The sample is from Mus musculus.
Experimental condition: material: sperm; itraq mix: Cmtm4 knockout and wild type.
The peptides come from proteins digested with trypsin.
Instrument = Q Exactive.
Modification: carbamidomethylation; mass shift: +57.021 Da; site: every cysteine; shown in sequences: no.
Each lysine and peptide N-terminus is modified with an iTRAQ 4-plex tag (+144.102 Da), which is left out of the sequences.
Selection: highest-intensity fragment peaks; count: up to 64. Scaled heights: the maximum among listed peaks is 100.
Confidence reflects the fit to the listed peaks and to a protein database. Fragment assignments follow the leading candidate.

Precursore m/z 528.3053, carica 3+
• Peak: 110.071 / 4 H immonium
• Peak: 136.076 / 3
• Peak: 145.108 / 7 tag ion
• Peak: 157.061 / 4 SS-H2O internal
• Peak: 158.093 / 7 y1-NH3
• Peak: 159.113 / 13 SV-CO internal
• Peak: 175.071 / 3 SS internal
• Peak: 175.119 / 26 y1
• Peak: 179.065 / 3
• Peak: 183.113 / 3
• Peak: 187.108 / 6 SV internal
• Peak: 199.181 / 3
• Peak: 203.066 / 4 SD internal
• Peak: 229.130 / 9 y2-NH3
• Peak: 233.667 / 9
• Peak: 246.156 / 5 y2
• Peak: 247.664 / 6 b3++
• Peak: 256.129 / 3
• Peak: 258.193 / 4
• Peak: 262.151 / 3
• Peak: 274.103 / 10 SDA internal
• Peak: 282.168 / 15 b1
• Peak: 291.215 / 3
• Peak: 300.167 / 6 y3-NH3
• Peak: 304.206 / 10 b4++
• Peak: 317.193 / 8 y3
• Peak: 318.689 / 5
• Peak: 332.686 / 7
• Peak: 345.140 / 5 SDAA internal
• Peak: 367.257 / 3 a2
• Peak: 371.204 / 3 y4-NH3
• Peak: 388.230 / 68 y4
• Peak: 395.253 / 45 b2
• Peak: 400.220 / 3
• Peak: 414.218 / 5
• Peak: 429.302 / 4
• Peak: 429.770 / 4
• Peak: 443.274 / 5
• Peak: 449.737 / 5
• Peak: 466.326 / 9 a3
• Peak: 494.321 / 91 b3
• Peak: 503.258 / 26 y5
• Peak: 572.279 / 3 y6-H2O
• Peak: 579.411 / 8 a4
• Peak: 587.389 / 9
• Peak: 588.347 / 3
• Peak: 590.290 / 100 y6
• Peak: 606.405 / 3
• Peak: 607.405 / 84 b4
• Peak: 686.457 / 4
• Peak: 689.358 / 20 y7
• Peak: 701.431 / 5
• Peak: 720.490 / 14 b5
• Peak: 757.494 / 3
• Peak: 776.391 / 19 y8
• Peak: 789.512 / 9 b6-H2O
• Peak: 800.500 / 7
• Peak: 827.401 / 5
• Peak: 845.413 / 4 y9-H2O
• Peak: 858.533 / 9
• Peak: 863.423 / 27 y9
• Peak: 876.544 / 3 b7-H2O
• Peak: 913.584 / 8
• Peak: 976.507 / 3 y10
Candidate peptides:
#1 HLVLLSSVSDAAAR: secure, 99%
Elemental formula: C66[13C]3H119N20[15N]O21 | Theoretical neutral mass: 1581.8960 Da | Mass error: -1.2 ppm | Matched intensity: 84% | Cleavages seen: 13 of 13 | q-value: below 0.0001 | Organism: Mus musculus | Precursor neutral mass: 1581.894 Da